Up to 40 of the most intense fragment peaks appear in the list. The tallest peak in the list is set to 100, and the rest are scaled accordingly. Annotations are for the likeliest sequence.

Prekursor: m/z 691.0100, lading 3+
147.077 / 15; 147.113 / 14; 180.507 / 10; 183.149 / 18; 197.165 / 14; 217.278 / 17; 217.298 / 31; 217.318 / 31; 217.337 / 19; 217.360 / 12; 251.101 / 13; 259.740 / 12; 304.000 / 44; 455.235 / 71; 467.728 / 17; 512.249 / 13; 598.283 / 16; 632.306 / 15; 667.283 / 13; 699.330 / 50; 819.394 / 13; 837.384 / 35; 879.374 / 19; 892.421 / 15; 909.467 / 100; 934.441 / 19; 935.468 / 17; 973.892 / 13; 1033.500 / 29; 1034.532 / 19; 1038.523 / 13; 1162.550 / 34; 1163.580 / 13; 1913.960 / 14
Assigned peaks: 147.11 = y_1 +K; 598.28 = y_5; 699.33 = y_6 +T; 909.47 = y_8 +PI; 455.24 = y_8++; 837.38 = b_7; 934.44 = b_8 +P; 467.73 = b_8++; 1162.55 = b_10 +VE; 147.08 = y_2-NH3++; 251.10 = SY internal
Best hit: GLLWHDDPVEPITNSSYK
Conf.: 0.90
Elemental formula: C94H139N23O30 | Explained intensity: 48% | Bond coverage: 6 of 17 | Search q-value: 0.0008 | Protein: Si:dkey-276j7.1 (si:dkey-276j7.1, E7FD23) | Taxon: Danio rerio | Neutral mass: 2070.008 Da | Stretches of unproven order: G1-D7, V9-E10, P11-I12, N14-Y17

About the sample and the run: organism=Danio rerio. Outer segments isolated from dissected retinae, sucrose gradient enrichment, iST kit digestion (trypsin), iRT spike-in; nanoLC C18 (M-Class) on Q Exactive HF-X, DDA top20 HCD, label-free quantification. Experimental condition: material: photoreceptor outer segments (retina); genotype: bbs1 knockout; time: adult, 5 months; extract: sucrose gradient enriched outer segments. The digest was prepared with trypsin. Peptide fragmentation: HCD.